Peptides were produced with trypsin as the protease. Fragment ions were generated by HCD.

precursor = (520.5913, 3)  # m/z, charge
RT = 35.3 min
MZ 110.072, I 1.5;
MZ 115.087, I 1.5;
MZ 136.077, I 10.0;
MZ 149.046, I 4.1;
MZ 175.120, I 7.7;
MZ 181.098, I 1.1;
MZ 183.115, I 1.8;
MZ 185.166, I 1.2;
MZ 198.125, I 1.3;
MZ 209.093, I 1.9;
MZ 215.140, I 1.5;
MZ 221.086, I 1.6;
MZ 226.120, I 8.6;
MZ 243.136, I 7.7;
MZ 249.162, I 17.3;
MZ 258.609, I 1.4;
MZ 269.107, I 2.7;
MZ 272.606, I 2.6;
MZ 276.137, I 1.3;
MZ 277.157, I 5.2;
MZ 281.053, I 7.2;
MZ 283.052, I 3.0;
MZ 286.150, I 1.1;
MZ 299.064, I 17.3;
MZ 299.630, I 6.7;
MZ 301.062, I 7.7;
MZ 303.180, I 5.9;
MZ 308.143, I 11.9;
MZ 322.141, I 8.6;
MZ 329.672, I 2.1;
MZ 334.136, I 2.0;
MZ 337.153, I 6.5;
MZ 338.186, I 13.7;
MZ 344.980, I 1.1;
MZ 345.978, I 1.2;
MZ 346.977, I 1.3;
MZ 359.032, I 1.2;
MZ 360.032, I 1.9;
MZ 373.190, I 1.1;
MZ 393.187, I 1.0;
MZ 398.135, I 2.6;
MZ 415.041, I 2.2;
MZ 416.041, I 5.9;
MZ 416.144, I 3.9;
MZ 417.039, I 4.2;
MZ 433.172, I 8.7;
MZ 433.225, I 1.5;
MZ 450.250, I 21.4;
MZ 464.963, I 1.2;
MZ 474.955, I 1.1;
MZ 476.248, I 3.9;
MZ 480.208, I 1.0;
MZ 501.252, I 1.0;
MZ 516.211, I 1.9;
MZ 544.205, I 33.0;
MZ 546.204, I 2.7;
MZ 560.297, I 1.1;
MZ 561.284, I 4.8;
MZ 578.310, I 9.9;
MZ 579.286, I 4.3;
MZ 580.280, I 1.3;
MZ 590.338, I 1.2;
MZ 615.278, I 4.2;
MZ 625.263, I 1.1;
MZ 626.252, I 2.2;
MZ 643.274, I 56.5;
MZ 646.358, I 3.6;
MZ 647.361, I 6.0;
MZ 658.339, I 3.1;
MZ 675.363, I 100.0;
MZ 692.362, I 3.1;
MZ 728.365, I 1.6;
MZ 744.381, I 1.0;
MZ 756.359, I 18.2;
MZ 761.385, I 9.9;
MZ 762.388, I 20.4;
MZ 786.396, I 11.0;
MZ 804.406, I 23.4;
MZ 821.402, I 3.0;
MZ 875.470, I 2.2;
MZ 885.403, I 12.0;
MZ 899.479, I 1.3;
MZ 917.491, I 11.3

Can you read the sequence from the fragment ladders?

Precursor m/z = 520.5913, charge = 3+, neutral mass = 1558.752 Da.

y series, C-terminal residue first, counted from water plus a proton (19.018):
y1 175.120: +156.102 = R
y2 303.180: +128.060 = Q
y3 450.250: +147.070 = F
y4 578.310: +128.060 = Q
y5 675.363: +97.053 = P
y6 804.406: +129.043 = E
y7 917.491: +113.085 = L/I
Last y ion to MH+: 642.27 = an unresolved gap

Beginning at a proton (1.007), read the b ions from the N-terminus:
b2 269.107: +268.100 = a gap (could be H + M, in either order)
b3 416.144: +147.037 = M(+15.99)
b4 544.205: +128.061 = Q
b5 643.274: +99.069 = V
b6 756.359: +113.085 = L/I
b7 885.403: +129.044 = E

Partial sequence: [268.100 Da]M[+15.9949]QVLEPQFQR. Any L could be I.

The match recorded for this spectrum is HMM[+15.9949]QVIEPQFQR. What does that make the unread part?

Gap 268.100 -> HM (268.099)
The whole peptide comes to 1558.738 Da, against 1558.752 measured.

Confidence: probable
Other contenders: HM[+15.9949]MQVIEPQFQR (outside chance)
Peaks accounted for (first sequence): y1 = 175.120, y2 = 303.180, y3 = 450.250, y4 = 578.310, y5 = 675.363, y5++ = 338.186, y6 = 804.406, y7 = 917.491, b2 = 269.107, b3 = 416.144, b4 = 544.205, b4++ = 272.606, b5 = 643.274, b5++ = 322.141, b6 = 756.359, b7 = 885.403, y2-NH3 = 286.150, y3-NH3 = 433.225, y4-H2O = 560.297, y4-NH3 = 561.284, y5-NH3 = 658.339, y5-NH3++ = 329.672, y6-H2O = 786.396, y7-H2O = 899.479, b3-H2O = 398.135, b4-CH4SO = 480.208, b5-H2O = 625.263, b5-NH3 = 626.252, b6-CH4SO = 692.362, b7-CH4SO = 821.402, a4 = 516.211, a5 = 615.278, a6 = 728.365, int(PQ-CO) = 198.125, int(IE-CO) = 215.140, int(PQ) = 226.120, int(IE) = 243.136, int(QF) = 276.137, int(PQF) = 373.190, int(PQFQ) = 501.252, immonium H = 110.072